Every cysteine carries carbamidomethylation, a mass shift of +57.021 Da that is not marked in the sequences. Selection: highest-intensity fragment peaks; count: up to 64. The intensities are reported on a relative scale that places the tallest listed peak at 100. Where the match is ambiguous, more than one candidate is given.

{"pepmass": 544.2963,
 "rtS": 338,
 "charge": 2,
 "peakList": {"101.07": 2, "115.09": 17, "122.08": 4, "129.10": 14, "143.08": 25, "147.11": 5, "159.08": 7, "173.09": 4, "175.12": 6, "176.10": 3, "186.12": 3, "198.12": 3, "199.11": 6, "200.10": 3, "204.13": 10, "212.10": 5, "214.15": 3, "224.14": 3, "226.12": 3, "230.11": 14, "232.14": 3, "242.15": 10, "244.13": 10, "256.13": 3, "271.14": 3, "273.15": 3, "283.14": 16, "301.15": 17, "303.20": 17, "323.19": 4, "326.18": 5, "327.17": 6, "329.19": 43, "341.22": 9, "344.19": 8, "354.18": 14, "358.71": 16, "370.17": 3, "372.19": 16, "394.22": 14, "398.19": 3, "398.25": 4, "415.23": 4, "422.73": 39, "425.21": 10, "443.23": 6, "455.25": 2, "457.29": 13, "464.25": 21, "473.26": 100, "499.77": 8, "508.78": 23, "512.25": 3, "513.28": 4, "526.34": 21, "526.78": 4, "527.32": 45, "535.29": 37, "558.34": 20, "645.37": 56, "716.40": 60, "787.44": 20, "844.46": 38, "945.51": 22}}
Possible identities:
1. AATGAASTKPGR - very high, 99%
Modifications: none | Precursor mass error: -0.1 ppm | Matched intensity: 79% | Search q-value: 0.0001
Assigned peaks: 115.09 (a2), 143.08 (b2), 159.08 (int. TG), 173.09 (int. AT), 175.12 (y1), 200.10 (int. GAA), 212.10 (int. ATG-H2O), 226.12 (b3-H2O), 230.11 (int. ATG), 232.14 (y2), 244.13 (b3), 273.15 (a4), 283.14 (b4-H2O), 301.15 (b4), 323.19 (y6^2), 329.19 (y3), 344.19 (a5), 354.18 (b5-H2O), 358.71 (y7^2), 372.19 (b5), 394.22 (y8^2), 415.23 (a6), 422.73 (y9^2), 425.21 (b6-H2O), 443.23 (b6), 457.29 (y4), 464.25 (y10-H2O^2), 473.26 (y10^2), 499.77 (y11-H2O^2), 508.78 (y11^2), 512.25 (b7-H2O), 535.29 (prec-H2O^2), 558.34 (y5), 645.37 (y6), 716.40 (y7), 787.44 (y8), 844.46 (y9), 945.51 (y10)

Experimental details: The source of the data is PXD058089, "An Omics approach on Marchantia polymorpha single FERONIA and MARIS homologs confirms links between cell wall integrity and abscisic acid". Biological source: Marchantia polymorpha. Experimental condition: run type: fraction series; material: thallus with rhizoids; pooled conditions: Tak-1, Tak-2, Mpfer-1, Mpmri-1; extract: strong cation exchange fractionation; fraction: SCX fraction 6. The peptides come from proteins digested with trypsin. Data were collected with HCD fragmentation on Q Exactive Plus.